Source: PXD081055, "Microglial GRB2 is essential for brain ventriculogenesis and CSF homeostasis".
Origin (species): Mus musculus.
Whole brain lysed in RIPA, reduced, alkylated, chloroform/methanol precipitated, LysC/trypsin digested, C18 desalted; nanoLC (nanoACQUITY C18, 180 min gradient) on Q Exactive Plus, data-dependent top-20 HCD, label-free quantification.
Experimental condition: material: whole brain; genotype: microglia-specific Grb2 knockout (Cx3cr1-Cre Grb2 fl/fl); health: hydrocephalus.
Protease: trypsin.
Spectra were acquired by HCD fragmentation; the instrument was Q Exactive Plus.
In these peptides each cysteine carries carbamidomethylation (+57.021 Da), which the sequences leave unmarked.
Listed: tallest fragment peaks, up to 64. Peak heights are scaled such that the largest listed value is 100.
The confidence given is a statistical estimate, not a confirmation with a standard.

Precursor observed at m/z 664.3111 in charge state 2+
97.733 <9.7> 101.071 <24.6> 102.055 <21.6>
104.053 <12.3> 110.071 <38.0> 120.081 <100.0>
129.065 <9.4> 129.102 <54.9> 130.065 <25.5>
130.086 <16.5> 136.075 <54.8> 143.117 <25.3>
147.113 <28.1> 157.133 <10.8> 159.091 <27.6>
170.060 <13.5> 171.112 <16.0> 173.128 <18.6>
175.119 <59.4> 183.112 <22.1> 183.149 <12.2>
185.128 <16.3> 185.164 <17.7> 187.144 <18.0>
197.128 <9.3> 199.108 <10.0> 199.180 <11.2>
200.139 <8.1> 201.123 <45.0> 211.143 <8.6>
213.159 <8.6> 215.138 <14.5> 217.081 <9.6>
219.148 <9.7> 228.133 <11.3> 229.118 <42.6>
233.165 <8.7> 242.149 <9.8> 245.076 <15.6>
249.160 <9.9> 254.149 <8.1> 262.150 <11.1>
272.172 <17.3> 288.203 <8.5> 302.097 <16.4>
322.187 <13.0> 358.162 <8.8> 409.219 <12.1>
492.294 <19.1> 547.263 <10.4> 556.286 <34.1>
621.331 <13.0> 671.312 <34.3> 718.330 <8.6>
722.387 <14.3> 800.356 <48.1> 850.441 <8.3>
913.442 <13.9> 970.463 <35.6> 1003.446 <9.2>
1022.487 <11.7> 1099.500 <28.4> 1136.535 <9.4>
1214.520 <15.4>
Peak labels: 102.055 is imm. E, 120.081 is imm. F, 175.119 is y1+, 201.123 is a2+, 229.118 is b2+, 262.150 is y2+, 302.097 is internal-DEG, 358.162 is b3+, 409.219 is y3+, 556.286 is y4+, 671.312 is y5+, 800.356 is y6+, 913.442 is y7+, 970.463 is y8+, 1099.500 is y9+, 1214.520 is y10+
Proposed sequence: LDEGLEDFFSR 99%
PTMs: none; Molecular formula: C59H86N14O21; Calculated mass: 1326.6092 Da; Intensity explained: 41%; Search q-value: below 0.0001; From protein: Capping protein, Arp2/3 and myosin-I linker protein 3 (Carmil3, Q3UFQ8); Protein positions: 1008-1018; Species: Mus musculus; Observed mass: 1326.608 Da; Order not fixed by the main ion series: none